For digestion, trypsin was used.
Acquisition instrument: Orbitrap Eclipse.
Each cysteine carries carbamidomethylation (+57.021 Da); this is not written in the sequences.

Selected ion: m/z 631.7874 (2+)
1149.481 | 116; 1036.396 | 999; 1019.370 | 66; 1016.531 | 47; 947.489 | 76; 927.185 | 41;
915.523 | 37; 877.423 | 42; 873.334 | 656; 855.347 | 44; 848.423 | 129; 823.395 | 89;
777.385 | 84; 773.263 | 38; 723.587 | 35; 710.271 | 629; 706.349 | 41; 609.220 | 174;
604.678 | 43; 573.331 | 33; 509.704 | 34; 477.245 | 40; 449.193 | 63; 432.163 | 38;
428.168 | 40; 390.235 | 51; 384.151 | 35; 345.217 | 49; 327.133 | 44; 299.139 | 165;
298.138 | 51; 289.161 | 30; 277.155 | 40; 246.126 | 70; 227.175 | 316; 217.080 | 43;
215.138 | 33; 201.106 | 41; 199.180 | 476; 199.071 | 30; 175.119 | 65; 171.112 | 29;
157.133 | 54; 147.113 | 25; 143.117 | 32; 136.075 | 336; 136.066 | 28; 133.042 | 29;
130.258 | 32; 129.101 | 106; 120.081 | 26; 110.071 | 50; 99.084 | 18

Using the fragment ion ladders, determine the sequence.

The precursor m/z of 631.7874 at charge 2+ translates to a neutral mass of 1261.560 Da.

y series, read from the C-terminus, starting from water plus a proton (19.018):
y1 175.119: +156.101 = R
y2 289.161: +114.042 = N
y3 449.193: +160.032 = C(+57.02)
y4 609.220: +160.027 = C(+57.02)
y5 710.271: +101.051 = T
y6 873.334: +163.063 = Y
y7 1036.396: +163.062 = Y
y8 1149.481: +113.085 = L/I
How far from the last y ion to MH+? 113.09 = L/I

b ladder as read from the N-terminus, with a proton (1.007) as the base:
b2 227.175: +226.168 = a gap consistent with L/I + L/I
b3 390.235: +163.060 = Y

For the matched peptide, LLYYTCCNR, the calculated mass is 1261.558 Da. Note that the steps do not separate L from I.

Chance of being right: 99%
What each peak is:
mz,ion
133.042,imm(C(cam))
136.075,imm(Y)
175.119,y1
199.180,a2
227.175,b2
277.155,LY internal
289.161,y2
299.139,YY-CO internal
327.133,YY internal
390.235,b3
428.168,y6-H2O²⁺
432.163,y3-NH3
449.193,y3
609.220,y4
710.271,y5
873.334,y6
1019.370,y7-NH3
1036.396,y7
1149.481,y8